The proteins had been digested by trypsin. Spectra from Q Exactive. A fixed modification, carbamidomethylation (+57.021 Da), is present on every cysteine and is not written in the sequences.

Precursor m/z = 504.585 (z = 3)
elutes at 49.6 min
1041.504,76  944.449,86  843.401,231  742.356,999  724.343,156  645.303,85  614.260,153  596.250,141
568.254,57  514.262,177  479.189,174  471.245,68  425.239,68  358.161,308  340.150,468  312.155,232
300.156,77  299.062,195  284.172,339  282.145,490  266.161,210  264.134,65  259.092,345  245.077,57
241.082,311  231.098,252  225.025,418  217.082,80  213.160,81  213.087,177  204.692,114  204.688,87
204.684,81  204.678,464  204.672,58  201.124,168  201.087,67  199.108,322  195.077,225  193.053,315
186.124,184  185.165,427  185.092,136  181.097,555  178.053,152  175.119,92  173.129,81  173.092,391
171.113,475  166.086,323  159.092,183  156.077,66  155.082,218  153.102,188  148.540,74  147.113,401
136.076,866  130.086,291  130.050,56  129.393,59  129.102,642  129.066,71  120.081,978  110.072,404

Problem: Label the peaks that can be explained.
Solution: 147.113 -> y1 +K; 284.172 -> y2 +H; 514.262 -> y4 +TE; 645.303 -> y5 +M; 742.356 -> y6 +P; 843.401 -> y7 +T; 944.449 -> y8 +T; 1041.504 -> y9 +P; 259.092 -> b2 +EE; 358.161 -> b3 +V; 471.245 -> b4 +I; 129.102 -> y1-H2O; 130.086 -> y1-NH3; 266.161 -> y2-H2O; 724.343 -> y6-H2O; 241.082 -> b2-H2O; 340.150 -> b3-H2O; 231.098 -> a2; 282.145 -> PTT-H2O internal; 300.156 -> PTT internal; 596.250 -> PMTEH internal; 110.072 -> H immonium

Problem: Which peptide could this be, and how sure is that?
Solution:
#1 EEVIPTTPMTEHK: secure, 99%

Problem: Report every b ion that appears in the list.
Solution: b2, b3 and b4.